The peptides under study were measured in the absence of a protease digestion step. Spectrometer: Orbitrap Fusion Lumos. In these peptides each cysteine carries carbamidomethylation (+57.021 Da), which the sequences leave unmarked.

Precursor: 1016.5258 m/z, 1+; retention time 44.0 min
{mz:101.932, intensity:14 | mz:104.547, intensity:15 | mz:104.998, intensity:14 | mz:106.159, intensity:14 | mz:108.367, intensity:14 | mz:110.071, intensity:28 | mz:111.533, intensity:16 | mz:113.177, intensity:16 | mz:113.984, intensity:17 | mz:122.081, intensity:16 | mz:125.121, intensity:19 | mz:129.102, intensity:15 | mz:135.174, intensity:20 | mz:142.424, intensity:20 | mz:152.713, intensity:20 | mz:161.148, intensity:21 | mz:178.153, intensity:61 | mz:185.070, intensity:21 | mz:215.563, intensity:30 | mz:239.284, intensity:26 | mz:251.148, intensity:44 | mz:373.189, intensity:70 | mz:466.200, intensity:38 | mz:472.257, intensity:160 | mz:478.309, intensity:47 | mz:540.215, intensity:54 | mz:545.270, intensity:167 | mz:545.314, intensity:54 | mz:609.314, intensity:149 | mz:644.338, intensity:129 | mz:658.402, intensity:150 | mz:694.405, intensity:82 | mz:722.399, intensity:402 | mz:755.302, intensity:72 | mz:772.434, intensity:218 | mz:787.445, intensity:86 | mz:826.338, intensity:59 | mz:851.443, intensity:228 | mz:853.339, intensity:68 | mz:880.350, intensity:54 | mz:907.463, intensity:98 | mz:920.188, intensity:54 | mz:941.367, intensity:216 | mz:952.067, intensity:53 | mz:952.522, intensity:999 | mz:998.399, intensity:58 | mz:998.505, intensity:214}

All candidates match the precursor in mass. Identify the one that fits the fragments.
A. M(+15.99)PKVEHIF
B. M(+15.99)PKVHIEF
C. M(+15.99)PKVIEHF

Option: B; peptide: M(+15.99)PKVHIEF. Matched b and y ions: 6 for A, 8 for B and 6 for C.

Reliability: 0.99
Marked peaks: 545.270 -> y4 | 644.338 -> y5 +V | 772.434 -> y6 +K | 373.189 -> b3 +M(+15.99)PK | 472.257 -> b4 +V | 609.314 -> b5 +H | 722.399 -> b6 +I | 851.443 -> b7 +E | 545.314 -> b5-CH4SO | 658.402 -> b6-CH4SO | 787.445 -> b7-CH4SO | 694.405 -> a6 | 952.522 -> prec-CH4SO | 998.505 -> prec-H2O | 478.309 -> KVHI internal | 110.071 -> Imm-H